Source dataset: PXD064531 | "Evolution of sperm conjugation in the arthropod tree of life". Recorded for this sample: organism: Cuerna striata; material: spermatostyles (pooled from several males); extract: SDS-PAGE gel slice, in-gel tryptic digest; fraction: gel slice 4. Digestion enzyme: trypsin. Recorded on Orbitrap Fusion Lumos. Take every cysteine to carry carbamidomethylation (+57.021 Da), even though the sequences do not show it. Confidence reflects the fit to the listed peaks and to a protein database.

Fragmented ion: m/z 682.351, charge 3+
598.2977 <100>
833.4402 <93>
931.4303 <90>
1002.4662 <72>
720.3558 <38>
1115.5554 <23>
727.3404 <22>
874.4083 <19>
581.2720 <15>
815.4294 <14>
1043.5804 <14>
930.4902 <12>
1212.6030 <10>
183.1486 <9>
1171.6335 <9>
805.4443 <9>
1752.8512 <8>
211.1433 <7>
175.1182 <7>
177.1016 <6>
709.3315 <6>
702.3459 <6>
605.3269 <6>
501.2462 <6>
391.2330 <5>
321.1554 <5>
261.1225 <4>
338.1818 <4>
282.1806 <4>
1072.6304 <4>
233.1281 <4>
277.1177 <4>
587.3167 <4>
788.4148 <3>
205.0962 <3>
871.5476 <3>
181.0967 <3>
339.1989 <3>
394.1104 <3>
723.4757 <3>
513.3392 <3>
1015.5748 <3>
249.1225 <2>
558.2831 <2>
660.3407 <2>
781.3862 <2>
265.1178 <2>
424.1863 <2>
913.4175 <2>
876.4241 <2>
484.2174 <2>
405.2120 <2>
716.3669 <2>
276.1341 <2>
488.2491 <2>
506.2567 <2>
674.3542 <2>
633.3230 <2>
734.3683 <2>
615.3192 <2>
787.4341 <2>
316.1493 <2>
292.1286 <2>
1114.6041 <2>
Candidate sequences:
  KFETVDLPLAGFEPYYR [99%]
Molecular formula: C98H141N21O27; Theoretical neutral mass: 2044.0306 Da; Share of listed intensity explained: 93%; Cleavages seen: 14 of 16; From protein: NADH:ubiquinone oxidoreductase intermediate-associated protein 30 domain-containing protein (g.26066, A0A1B6F8Q8); Residues whose order the peaks leave open: K1-E3
Peak labels:
598.2977 <100> <y4>
833.4402 <93> <b7>
931.4303 <90> <y7>
1002.4662 <72> <y8>
720.3558 <38> <b6>
1115.5554 <23> <y9>
727.3404 <22> <y5>
874.4083 <19> <y6>
581.2720 <15> <y4-NH3>
815.4294 <14> <b7-H2O>
1043.5804 <14> <b9>
930.4902 <12> <b8>
1212.6030 <10> <y10>
183.1486 <9> <internal-LP-CO>
1171.6335 <9> <b11>
805.4443 <9> <a7>
1752.8512 <8> <y15-NH3>
211.1433 <7> <internal-LP>
175.1182 <7> <y1>
177.1016 <6> <internal-GF-CO>
709.3315 <6> <y5-H2O>
702.3459 <6> <b6-H2O>
605.3269 <6> <b5>
501.2462 <6> <y3>
391.2330 <5> <none>
321.1554 <5> <y2-NH3>
261.1225 <4> <internal-PY>
338.1818 <4> <y2>
282.1806 <4> <internal-PLA>
1072.6304 <4> <none>
233.1281 <4> <internal-PY-CO>
277.1177 <4> <internal-FE>
587.3167 <4> <b5-H2O>
788.4148 <3> <none>
205.0962 <3> <internal-GF>
871.5476 <3> <none>
181.0967 <3> <none>
339.1989 <3> <none>
394.1104 <3> <none>
723.4757 <3> <none>
513.3392 <3> <none>
1015.5748 <3> <a9>
249.1225 <2> <internal-FE-CO>
558.2831 <2> <y9²⁺>
660.3407 <2> <none>
781.3862 <2> <none>
265.1178 <2> <none>
424.1863 <2> <internal-PYY>
913.4175 <2> <y7-H2O>
876.4241 <2> <none>
484.2174 <2> <y3-NH3>
405.2120 <2> <b3>
716.3669 <2> <none>
276.1341 <2> <internal-AGF>
488.2491 <2> <b4-H2O>
506.2567 <2> <b4>
674.3542 <2> <none>
633.3230 <2> <none>
734.3683 <2> <none>
615.3192 <2> <none>
787.4341 <2> <none>
316.1493 <2> <internal-TVD>
292.1286 <2> <none>
1114.6041 <2> <b10>